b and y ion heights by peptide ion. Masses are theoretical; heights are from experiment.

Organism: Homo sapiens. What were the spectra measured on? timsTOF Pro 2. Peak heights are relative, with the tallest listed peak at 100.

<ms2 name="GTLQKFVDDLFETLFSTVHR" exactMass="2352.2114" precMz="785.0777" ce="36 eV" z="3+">
<MZ>400.219 430.243 502.756 512.294 599.326 618.822 632.832 675.382 746.394 859.478 921.470 960.526 1004.505 1089.569 1117.589 1236.637 1349.721</MZ>
<relInt>70 77 16 73 47 48 80 16 45 33 39 34 100 20 50 73 16</relInt>
<label>"b4" "y7++" "b9++" "y4" "y5" "y10++" "b11++" "b6" "y6" "y7" "b16++" "y8" "b9" "y9" "b10" "y10" "y11"</label>
</ms2>

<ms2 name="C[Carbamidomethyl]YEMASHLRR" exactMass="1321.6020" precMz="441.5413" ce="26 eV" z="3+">
<MZ>324.101 334.701 370.220 435.740 444.304 453.144 500.261 581.363 581.793 668.395 739.432 870.473</MZ>
<relInt>9 48 12 100 44 24 55 12 56 54 21 21</relInt>
<label>"b2" "y5++" "y6++" "y7++" "y3" "b3" "y8++" "y4" "y9++" "y5" "y6" "y7"</label>
</ms2>

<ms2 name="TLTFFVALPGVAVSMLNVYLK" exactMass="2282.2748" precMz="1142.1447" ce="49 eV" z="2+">
<MZ>316.187 423.260 463.255 522.329 610.324 636.372 709.392 780.429 893.513 967.528 1047.587 1137.634 1236.702 1293.724 1390.776 1503.860 1574.897 1673.966</MZ>
<relInt>16 16 38 36 30 17 26 46 29 8 14 19 8 18 100 27 8 31</relInt>
<label>"b3" "y3" "b4" "y4" "b5" "y5" "b6" "b7" "b8" "y8" "b10" "y10" "y11" "y12" "y13" "y14" "y15" "y16"</label>
</ms2>

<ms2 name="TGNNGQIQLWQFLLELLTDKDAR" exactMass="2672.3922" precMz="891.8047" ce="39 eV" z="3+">
<MZ>246.156 273.119 353.180 361.183 387.162 409.722 444.184 466.264 489.278 530.785 572.242 587.327 604.305 643.869 685.326 705.353 717.404 781.433 813.385 818.437 874.473 926.469 931.015 931.521 995.044 1051.586 1060.563 1115.615 1144.126 1173.647 1201.147 1214.629 1240.607 1258.169 1286.731 1387.675 1433.800 1561.858</MZ>
<relInt>22 8 8 18 28 40 42 26 29 26 21 30 45 100 34 32 27 31 34 75 37 37 48 93 35 78 20 49 37 33 52 36 10 40 58 37 18 19</relInt>
<label>"y2" "b3" "y6++" "y3" "b4" "y7++" "b5" "y8++" "y4" "y9++" "b6" "y10++" "y5" "y11++" "b7" "y6" "y12++" "y13++" "b8" "y7" "y14++" "b9" "y15++" "y8" "y16++" "y17++" "y9" "y18++" "y19++" "y10" "y20++" "b21++" "b11" "y21++" "y11" "b12" "y12" "y13"</label>
</ms2>

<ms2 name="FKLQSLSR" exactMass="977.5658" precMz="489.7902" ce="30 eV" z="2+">
<MZ>276.171 375.235 389.255 462.267 590.326 703.410 831.505</MZ>
<relInt>16 14 10 29 37 100 20</relInt>
<label>"b2" "y3" "b3" "y4" "y5" "y6" "y7"</label>
</ms2>

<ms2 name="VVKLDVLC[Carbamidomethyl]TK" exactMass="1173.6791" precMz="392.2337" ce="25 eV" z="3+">
<MZ>327.239 488.778 521.275 555.350 620.344 735.371 848.455</MZ>
<relInt>40 41 16 100 56 33 41</relInt>
<label>"b3" "y8++" "y4" "b5" "y5" "y6" "y7"</label>
</ms2>

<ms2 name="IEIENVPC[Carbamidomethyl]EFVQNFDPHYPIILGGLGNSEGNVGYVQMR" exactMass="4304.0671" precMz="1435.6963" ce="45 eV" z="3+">
<MZ>485.261 533.286 599.304 698.372 753.371 852.440 1119.073 1236.129 1278.117 1293.642 1330.635 1334.659 1353.622 1424.198 1448.223 1488.227 1637.770</MZ>
<relInt>100 46 68 40 40 60 62 78 34 35 32 75 69 76 76 78 32</relInt>
<label>"b4" "y4" "b5" "b6" "y6" "y7" "y21++" "y23++" "b21++" "y24++" "b11" "b22++" "y12" "y26++" "b25++" "y27++" "y16"</label>
</ms2>

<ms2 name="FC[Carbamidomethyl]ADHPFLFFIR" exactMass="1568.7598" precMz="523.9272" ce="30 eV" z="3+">
<MZ>364.645 435.271 470.276 494.170 582.340 596.319 631.229 631.838 695.424 711.853 842.492 939.545 988.435</MZ>
<relInt>19 56 47 80 100 78 19 95 46 19 86 73 47</relInt>
<label>"b6++" "y3" "y7++" "b4" "y4" "y9++" "b5" "y10++" "y5" "y11++" "y6" "y7" "b8"</label>
</ms2>

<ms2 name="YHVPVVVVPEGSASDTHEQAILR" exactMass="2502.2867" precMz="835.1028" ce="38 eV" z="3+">
<MZ>288.203 301.130 400.198 433.746 484.270 585.299 596.319 600.383 620.818 692.844 695.388 729.425 794.456 805.892 855.426 866.484 893.524 904.961 954.495 967.532 1004.029 1052.555 1102.089 1169.591 1170.619 1176.641 1240.628 1384.682 1513.724 1610.777</MZ>
<relInt>14 93 100 15 8 28 13 9 19 11 9 17 23 15 23 11 14 12 10 5 9 43 16 13 5 11 9 5 4 16</relInt>
<label>"y2" "b2" "b3" "y7++" "y8++" "y10++" "b5" "y5" "y11++" "y13++" "b6" "y6" "b7" "y15++" "y16++" "y7" "b8" "y17++" "y18++" "y8" "y19++" "y20++" "y21++" "y10" "y22++" "b11" "y11" "y13" "y14" "y15"</label>
</ms2>

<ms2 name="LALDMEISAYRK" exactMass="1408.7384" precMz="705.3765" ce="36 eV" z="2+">
<MZ>298.213 303.214 413.239 466.277 537.314 544.280 624.346 673.323 737.430 786.407 866.473 944.476 997.514 1112.541 1225.625 1263.640 1296.662</MZ>
<relInt>26 20 27 9 16 7 100 21 27 6 10 7 37 43 19 17 3</relInt>
<label>"b3" "y2" "b4" "y3" "y4" "b5" "y5" "b6" "y6" "b7" "y7" "b9" "y8" "y9" "y10" "b11" "y11"</label>
</ms2>

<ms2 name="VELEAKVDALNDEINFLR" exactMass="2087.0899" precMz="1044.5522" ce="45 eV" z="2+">
<MZ>342.202 435.271 471.245 542.282 549.314 662.398 670.377 769.445 791.441 884.472 906.468 955.509 1020.511 1133.595 1204.632 1319.659 1418.727 1546.822 1617.859</MZ>
<relInt>81 77 100 19 40 72 72 57 49 53 72 89 72 49 55 58 21 25 21</relInt>
<label>"b3" "y3" "b4" "b5" "y4" "y5" "b6" "b7" "y6" "b8" "y7" "b9" "y8" "y9" "y10" "y11" "y12" "y13" "y14"</label>
</ms2>